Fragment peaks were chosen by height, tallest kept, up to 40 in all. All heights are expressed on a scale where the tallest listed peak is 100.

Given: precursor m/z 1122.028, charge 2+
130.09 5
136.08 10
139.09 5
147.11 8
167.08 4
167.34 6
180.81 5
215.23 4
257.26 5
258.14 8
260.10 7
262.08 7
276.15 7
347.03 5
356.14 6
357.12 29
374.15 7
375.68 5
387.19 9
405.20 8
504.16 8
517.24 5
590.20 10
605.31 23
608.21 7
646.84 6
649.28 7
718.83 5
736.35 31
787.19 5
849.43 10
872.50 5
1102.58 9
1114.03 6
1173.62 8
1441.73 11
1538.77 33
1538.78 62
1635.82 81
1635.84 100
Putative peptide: QMNM[Oxidation]SPPPGNAGPVIMSIEEK
Match confidence: confident, 99%
Other contenders: none
Modifications: oxidation on M4
Intensity explained: 65%
Bonds covered: 13 of 20
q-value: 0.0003
Explained peaks: y1 at 147.11, y2 at 276.15, y3 at 405.20, y5 at 605.31, y6 at 736.35, y7 at 849.43, y10 at 1102.58, y11 at 1173.62, y14 at 1441.73, y15 at 1538.78, y16 at 1635.84, b2 at 260.10, b3 at 374.15, b5 at 608.21, y1-NH3 at 130.09, y2-H2O at 258.14, y3-H2O at 387.19, b3-H2O at 356.14, b3-NH3 at 357.12, b4-NH3 at 504.16, b5-H2O at 590.20, internal NM[Oxidation] at 262.08

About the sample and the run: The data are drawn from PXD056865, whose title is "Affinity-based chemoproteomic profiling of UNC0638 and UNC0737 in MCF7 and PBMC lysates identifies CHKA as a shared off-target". Organism(s): Homo sapiens. Sample details: strain: peripheral blood mononuclear cells; material: whole cell lysate; extract: affinity pull-down on immobilised UNC0965 (biotinylated UNC0638). The proteins had been digested by trypsin. The mass spectrometer used for acquisition was Q Exactive. Fragment m/z values are singly charged equivalents where a charge could be assigned, and as recorded otherwise.